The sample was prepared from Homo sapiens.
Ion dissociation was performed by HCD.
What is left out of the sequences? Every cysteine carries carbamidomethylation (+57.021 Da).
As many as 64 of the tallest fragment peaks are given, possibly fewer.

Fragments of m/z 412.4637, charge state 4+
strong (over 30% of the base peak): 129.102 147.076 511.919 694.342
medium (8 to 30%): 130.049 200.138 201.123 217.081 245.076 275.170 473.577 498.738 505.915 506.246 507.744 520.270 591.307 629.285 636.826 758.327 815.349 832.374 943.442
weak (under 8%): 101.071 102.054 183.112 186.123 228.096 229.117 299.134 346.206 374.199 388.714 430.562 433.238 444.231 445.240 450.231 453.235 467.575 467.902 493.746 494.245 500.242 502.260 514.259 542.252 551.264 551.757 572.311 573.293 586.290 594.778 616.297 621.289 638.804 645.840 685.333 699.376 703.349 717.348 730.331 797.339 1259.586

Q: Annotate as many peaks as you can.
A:
147.076: y1 +Q
275.170: y2 +K
346.206: y3 +A
433.238: y4 +S
520.270: y5 +S
591.307: y6 +A
388.714: y8^2 +GK
453.235: y9^2 +E
430.562: y12^3 +LRD
473.577: y13^3 +E
511.919: y14^3 +D
229.117: b2 +LD
130.049: y1-NH3
502.260: y5-H2O
573.293: y6-H2O
444.231: y9-H2O^2
636.826: y12-NH3^2
201.123: a2
186.123: int(GK)
200.138: int(KA)
217.081: int(DE-CO)
245.076: int(DE)
374.199: int(KASS)
514.259: int(DELR)
101.071: Q immonium
102.054: E immonium

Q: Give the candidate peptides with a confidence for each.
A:
- LDELRDEGKASSAKQ - 99%

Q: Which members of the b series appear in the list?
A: b2.

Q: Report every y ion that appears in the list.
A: y1, y2, y3, y4, y5, y6, y8, y9, y12, y13 and y14.

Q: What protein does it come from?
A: Albumin (ALB, P02768), residues 206 to 220.

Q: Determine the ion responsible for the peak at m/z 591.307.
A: mz=591.307; ion=y6; description=the last 6 residues (ASSAKQ), charge 1+